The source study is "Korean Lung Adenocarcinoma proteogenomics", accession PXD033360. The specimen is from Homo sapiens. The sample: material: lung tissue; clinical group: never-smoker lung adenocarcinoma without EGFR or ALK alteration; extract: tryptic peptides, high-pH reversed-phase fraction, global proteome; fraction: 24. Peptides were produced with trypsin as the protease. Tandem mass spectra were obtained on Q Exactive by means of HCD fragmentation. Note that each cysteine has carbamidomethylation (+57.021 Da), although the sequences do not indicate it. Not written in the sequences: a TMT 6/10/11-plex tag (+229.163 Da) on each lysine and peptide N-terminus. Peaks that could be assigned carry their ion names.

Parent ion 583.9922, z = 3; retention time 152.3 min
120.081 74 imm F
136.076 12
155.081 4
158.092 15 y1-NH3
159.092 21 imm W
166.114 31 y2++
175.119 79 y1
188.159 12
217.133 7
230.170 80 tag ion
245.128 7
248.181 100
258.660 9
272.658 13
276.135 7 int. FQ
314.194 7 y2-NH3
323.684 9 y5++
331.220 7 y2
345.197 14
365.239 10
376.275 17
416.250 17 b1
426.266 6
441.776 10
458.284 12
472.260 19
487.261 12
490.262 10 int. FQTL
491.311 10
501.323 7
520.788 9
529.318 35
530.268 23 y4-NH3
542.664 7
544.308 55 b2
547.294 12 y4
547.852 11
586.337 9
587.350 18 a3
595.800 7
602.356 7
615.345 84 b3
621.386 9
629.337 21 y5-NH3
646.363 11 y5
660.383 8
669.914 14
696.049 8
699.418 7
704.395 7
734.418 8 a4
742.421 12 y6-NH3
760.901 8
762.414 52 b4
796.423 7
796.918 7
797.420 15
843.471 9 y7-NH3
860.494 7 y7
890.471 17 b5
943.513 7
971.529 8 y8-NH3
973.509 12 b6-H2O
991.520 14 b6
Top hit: WQAFQTLVSERR (99%)
Formula: C76[13C]4H125N22[15N]O21
Share of listed intensity explained: 61%
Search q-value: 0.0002
Source protein: Spectrin beta chain, erythrocytic (SPTB, P11277)
Taxon: Homo sapiens
Precursor neutral mass: 1748.955 Da